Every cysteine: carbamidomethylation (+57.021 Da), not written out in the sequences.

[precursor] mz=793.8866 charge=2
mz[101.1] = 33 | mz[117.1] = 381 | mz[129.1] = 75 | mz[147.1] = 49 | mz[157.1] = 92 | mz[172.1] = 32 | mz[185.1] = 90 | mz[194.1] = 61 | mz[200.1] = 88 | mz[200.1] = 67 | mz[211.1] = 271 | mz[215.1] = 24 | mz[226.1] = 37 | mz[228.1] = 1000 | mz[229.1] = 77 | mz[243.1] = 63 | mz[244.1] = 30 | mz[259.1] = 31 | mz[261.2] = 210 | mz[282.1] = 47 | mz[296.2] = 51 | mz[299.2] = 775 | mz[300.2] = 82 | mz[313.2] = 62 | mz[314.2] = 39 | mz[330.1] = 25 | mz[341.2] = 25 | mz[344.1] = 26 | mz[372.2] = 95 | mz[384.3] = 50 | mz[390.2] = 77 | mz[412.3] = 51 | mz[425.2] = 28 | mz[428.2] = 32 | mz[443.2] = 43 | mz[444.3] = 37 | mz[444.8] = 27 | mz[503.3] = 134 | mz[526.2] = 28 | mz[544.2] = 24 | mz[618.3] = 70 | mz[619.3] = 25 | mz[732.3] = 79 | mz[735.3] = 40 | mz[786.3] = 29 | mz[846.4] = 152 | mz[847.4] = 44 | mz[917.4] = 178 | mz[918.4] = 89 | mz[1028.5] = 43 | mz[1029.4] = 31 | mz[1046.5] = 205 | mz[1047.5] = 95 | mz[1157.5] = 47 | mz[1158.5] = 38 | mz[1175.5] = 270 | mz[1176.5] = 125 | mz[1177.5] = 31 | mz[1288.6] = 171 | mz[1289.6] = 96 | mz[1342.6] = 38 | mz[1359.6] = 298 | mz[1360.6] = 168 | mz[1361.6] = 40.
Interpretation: not identified

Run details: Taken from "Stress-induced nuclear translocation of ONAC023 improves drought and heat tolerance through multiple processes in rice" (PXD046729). The specimen is from Oryza sativa. The study asks how the rice NAC transcription factor ONAC023 is moved into the nucleus under drought and heat stress. Anti-FLAG immunoprecipitation followed by mass spectrometry was done on seedlings of a line overexpressing FLAG-tagged ONAC023 and on wild-type seedlings, after drought or heat stress, in two repeats, to find interacting proteins. Conditions of this sample: strain: Zhonghua 11 (japonica); material: seedlings; extract: anti-FLAG immunoprecipitation, in-gel trypsin digest. The experiment used LTQ Orbitrap Velos as its mass spectrometer. MS2 resolution: low (0.5 m/z tolerance).